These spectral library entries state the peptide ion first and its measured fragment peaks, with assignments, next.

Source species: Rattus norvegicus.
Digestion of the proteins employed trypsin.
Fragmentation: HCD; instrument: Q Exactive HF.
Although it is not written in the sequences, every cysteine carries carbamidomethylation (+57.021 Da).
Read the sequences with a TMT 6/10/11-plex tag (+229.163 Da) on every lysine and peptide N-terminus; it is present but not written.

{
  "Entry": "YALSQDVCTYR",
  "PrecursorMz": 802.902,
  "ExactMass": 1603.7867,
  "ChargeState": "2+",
  "peakList": {"112.087": [6, "immonium R-NH3"], "136.076": [12, "immonium Y"], "158.092": [7, "y(1)-NH3"], "175.119": [44, "y(1)"], "216.972": 6, "216.991": 9, "217.011": 6, "230.170": [65, "tag ion"], "304.294": 7, "321.156": [13, "y(2)-NH3"], "331.125": [7, "SQD internal"], "365.239": [21, "a(1)"], "393.234": [57, "b(1)"], "422.206": [9, "y(3)-NH3"], "436.277": [10, "a(2)"], "439.233": [7, "y(3)"], "464.272": [54, "b(2)"], "577.357": [35, "b(3)"], "582.238": [9, "y(4)-NH3"], "599.263": [7, "y(4)"], "664.387": [16, "b(4)"], "698.331": [100, "y(5)"], "757.396": 9, "780.889": 12, "792.444": [8, "b(5)"], "793.898": [12, "precursor-H2O++"], "794.393": [19, "precursor-NH3++"], "813.363": [9, "y(6)"], "907.473": [87, "b(6)"], "941.412": [8, "y(7)"], "1006.545": [22, "b(7)"], "1028.448": [34, "y(8)"], "1141.536": [25, "y(9)"], "1166.579": [12, "b(8)"], "1212.571": [46, "y(10)"], "1375.635": 20, "1430.659": 7, "1432.650": 6, "1446.672": 18, "1447.677": 53}
}
Reliability: 0.99

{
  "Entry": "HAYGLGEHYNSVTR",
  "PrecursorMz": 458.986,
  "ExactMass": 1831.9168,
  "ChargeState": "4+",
  "peakList": {"102.056": [9, "immonium E"], "110.072": [60, "immonium H"], "136.076": [100, "immonium Y"], "143.118": [11, "GL-CO internal"], "158.092": [5, "y(1)-NH3"], "170.121": 12, "171.113": [5, "GL internal"], "175.119": [29, "y(1)"], "184.119": [14, "b(1)++"], "207.114": 6, "219.637": [7, "b(2)++"], "230.171": [24, "tag ion"], "248.181": 17, "259.141": [5, "y(2)-NH3"], "276.167": [6, "y(2)"], "287.170": 13, "324.132": [7, "GEH internal"], "329.680": [8, "b(4)++"], "339.236": [7, "a(1)"], "367.229": [53, "b(1)"], "376.276": 16, "414.733": [7, "b(6)++"], "438.268": [45, "b(2)"], "438.721": [17, "y(7)++"], "439.282": 6, "447.314": 8, "451.277": 6, "462.269": [12, "y(4)"], "479.255": [5, "b(7)++"], "531.752": [10, "y(9)++"], "576.311": [29, "y(5)"], "588.300": [9, "y(10)++"], "601.333": [6, "b(3)"], "616.805": [21, "y(11)++"], "658.355": [14, "b(4)"], "739.375": [30, "y(6)"], "762.445": 5, "876.434": [9, "y(7)"], "957.502": [7, "b(7)"], "1062.506": [5, "y(9)"]}
}
Reliability: 0.99

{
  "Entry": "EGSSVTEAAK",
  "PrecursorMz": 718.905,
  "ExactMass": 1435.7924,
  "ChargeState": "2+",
  "peakList": {"110.072": 13, "175.119": 27, "218.106": 9, "218.133": 11, "230.171": [37, "tag ion"], "248.182": 5, "331.219": [5, "a(1)"], "359.212": [17, "b(1)"], "376.276": [18, "y(1)"], "416.237": [7, "b(2)"], "447.315": [13, "y(2)"], "518.349": [16, "y(3)"], "546.384": 8, "590.301": [8, "b(4)"], "608.299": 5, "647.401": [6, "y(4)"], "656.334": 6, "675.429": 6, "677.837": 8, "686.348": 100, "687.361": 47, "688.350": 5, "689.358": [15, "b(5)"], "690.373": 5, "696.889": 5, "700.410": 7, "701.415": 13, "709.915": 14, "710.405": 14, "748.439": [12, "y(5)"], "919.460": [13, "b(7)"], "934.548": [7, "y(7)"], "990.493": [9, "b(8)"], "1061.540": [10, "b(9)"], "1078.588": [13, "y(9)"], "1079.574": 8, "1207.636": 9, "1208.656": 5, "1278.676": 15, "1279.677": 36}
}
Reliability: 0.99

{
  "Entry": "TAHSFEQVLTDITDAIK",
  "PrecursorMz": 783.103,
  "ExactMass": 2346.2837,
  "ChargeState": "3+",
  "peakList": {"120.081": [22, "immonium F"], "133.086": 18, "230.170": [21, "tag ion"], "263.139": 15, "376.276": [67, "y(1)"], "385.098": 7, "451.733": [20, "b(6)++"], "460.246": 8, "489.361": [30, "y(2)"], "501.766": 11, "515.762": [100, "b(7)++"], "539.316": [11, "b(3)"], "551.296": 16, "560.398": [40, "y(3)"], "565.297": [66, "b(8)++"], "621.839": [14, "b(9)++"], "663.355": [7, "b(10)-H2O++"], "665.225": 8, "675.426": [26, "y(4)"], "684.393": 10, "691.422": 9, "694.378": 8, "698.425": 11, "712.388": 51, "720.865": [8, "b(11)-H2O++"], "721.372": [10, "b(11)-H2O++ isotope"], "729.877": [30, "b(11)++"], "750.491": 9, "755.429": 16, "773.409": [8, "b(5)"], "776.473": [53, "y(5)"], "823.435": 9, "889.553": [12, "y(6)"], "902.456": [11, "b(6)"], "1004.590": [16, "y(7)"], "1005.570": 7, "1030.516": [11, "b(7)"], "1105.632": [26, "y(8)"], "1129.595": [8, "b(8)"], "1218.712": [11, "y(9)"]}
}
Reliability: 0.99